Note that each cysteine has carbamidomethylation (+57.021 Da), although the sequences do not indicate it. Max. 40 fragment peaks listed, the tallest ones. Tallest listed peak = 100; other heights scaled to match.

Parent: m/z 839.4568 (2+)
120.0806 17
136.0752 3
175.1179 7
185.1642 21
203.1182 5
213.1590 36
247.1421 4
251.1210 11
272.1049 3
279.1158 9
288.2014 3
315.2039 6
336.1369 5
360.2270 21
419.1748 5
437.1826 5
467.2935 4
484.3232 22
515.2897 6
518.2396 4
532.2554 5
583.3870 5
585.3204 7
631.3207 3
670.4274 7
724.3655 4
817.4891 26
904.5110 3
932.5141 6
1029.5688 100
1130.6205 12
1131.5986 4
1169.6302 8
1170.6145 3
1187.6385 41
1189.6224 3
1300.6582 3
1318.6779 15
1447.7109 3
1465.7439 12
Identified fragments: 175.1179 [y(1)], 288.2014 [y(2)], 484.3232 [y(4)], 583.3870 [y(5)], 670.4274 [y(6)], 817.4891 [y(7)], 932.5141 [y(8)], 1029.5688 [y(9)], 515.2897 [y(9)^2], 1130.6205 [y(10)], 1187.6385 [y(11)], 1318.6779 [y(12)], 1465.7439 [y(13)], 213.1590 [b(2)], 360.2270 [b(3)], 467.2935 [y(4)-NH3], 1169.6302 [y(11)-H2O], 1170.6145 [y(11)-NH3], 585.3204 [y(11)-H2O^2], 1300.6582 [y(12)-H2O], 724.3655 [y(13)-H2O^2], 631.3207 [b(6)-H2O], 185.1642 [a(2)], 247.1421 [internal-VF], 251.1210 [internal-FM-CO], 279.1158 [internal-FM], 336.1369 [internal-FMG], 437.1826 [internal-FMGT], 120.0806 [imm. F]
Top hit: IVFMGTPDFSVPVLR
ID confidence: very strong, 99%
PTMs: none; Monoisotopic mass: 1676.8960 Da; Intensity explained: 90%; Cleavages seen: 12 of 14; Precursor neutral mass: 1676.899 Da

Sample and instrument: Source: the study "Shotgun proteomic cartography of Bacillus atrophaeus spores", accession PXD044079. Taxon: Bacillus atrophaeus ATCC 9372. Recorded for this sample: strain: ATCC 9372; material: spores; extract: SDS-PAGE single band, trypsin digest. Digested with trypsin. Data were collected on Q Exactive HF.